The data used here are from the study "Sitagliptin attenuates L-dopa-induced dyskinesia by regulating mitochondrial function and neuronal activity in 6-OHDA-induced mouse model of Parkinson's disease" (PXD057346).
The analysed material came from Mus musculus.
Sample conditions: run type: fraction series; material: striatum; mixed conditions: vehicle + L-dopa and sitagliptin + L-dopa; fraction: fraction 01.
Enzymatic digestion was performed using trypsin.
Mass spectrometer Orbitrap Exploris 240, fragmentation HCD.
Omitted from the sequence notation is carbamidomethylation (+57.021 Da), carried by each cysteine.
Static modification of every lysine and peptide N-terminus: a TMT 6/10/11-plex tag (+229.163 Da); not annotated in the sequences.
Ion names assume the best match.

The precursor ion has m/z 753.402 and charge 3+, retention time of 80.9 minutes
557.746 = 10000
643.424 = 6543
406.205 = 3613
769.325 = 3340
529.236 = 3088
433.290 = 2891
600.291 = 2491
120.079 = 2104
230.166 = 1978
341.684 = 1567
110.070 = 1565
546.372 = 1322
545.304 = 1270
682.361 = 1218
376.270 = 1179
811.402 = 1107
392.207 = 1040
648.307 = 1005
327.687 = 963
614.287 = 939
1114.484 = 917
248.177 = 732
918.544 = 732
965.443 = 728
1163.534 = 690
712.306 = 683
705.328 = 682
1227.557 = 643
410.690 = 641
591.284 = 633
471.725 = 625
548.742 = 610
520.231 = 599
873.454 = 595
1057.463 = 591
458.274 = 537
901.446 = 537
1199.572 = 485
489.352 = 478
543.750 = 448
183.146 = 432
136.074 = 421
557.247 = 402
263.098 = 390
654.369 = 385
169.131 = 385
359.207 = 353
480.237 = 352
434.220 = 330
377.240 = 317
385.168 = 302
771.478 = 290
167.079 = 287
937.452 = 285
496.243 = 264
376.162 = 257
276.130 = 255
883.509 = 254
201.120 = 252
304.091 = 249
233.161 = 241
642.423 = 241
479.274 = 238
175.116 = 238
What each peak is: 110.070 imm. H, 120.079 imm. F, 230.166 whole tag, 276.130 internal FQ, 304.091 internal MDG, 341.684 b4^2+, 359.207 b1, 376.270 y1, 406.205 b5^2+, 433.290 y2, 458.274 b2, 471.725 b6^2+, 520.231 b7-H2O^2+, 529.236 b7^2+, 545.304 b3, 546.372 y3, 548.742 b8-H2O^2+, 557.746 b8^2+, 614.287 b9^2+, 643.424 y4, 654.369 a4, 682.361 b4, 771.478 y5, 811.402 b5, 918.544 y6, 1057.463 b7, 1114.484 b8, 1199.572 a9, 1227.557 b9
Putative IDs:
1. EVSHEMDGLIFQPIGK (confidence 0.99)
PTMs: only the fixed ones | Formula: C96[13C]8H166N22[15N]2O29S | Intensity explained: 69% | Order taken from the database: none